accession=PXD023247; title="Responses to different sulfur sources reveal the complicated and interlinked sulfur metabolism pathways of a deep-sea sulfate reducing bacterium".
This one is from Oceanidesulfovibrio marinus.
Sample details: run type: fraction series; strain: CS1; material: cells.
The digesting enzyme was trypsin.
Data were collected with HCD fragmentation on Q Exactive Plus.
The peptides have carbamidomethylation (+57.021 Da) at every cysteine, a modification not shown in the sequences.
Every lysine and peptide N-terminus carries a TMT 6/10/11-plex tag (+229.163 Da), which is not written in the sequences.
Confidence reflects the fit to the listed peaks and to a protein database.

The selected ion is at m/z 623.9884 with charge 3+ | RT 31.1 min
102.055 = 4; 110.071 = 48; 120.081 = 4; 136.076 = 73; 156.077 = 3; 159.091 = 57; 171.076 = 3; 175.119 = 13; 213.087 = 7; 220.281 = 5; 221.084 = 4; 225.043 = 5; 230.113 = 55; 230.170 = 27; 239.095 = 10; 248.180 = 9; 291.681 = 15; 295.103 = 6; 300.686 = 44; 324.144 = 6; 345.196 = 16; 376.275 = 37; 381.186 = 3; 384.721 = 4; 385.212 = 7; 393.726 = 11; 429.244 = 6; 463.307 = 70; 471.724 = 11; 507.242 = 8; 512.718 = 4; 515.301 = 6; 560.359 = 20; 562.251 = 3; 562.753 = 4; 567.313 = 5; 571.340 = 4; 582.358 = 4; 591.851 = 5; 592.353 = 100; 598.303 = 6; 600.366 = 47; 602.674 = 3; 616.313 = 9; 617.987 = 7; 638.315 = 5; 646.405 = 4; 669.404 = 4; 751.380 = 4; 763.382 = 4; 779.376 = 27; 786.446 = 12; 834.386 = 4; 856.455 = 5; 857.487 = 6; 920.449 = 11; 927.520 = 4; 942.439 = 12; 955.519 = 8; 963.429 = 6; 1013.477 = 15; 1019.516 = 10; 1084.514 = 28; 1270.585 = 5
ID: DPSSYYAAWHSK
Confidence in the match: 99%
Modified residues: only the fixed ones
Molecular formula: C81[13C]8H126N18[15N]2O24
Error: -1.6 ppm
Intensity explained: 62%
Bonds covered: 9 of 11
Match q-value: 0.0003
Source protein: Cytochrome C (DQK91_11625, A0A6P1ZF51)
Location: 89-100
Precursor neutral mass: 1868.943 Da
Order not fixed by the main ion series: P2-S4
Fragment assignments: 136.076 -> Y immonium, 463.307 -> y2, 159.091 -> W immonium, 110.071 -> H immonium, 600.366 -> y3, 300.686 -> y3^2, 376.275 -> y1, 1084.514 -> b8, 230.170 -> intact tag, 779.376 -> b5, 345.196 -> b1, 1013.477 -> b7, 291.681 -> y3-18^2, 786.446 -> y4, 942.439 -> b6, 393.726 -> y4^2, 616.313 -> b4, 617.987 -> p-18^3, 385.212 -> y4-17^2, 429.244 -> y5^2, 857.487 -> y5, 598.303 -> b4-18, 324.144 -> WH internal, 1270.585 -> b9, 384.721 -> y4-18^2, 763.382 -> y11^2, 751.380 -> a5, 582.358 -> y3-18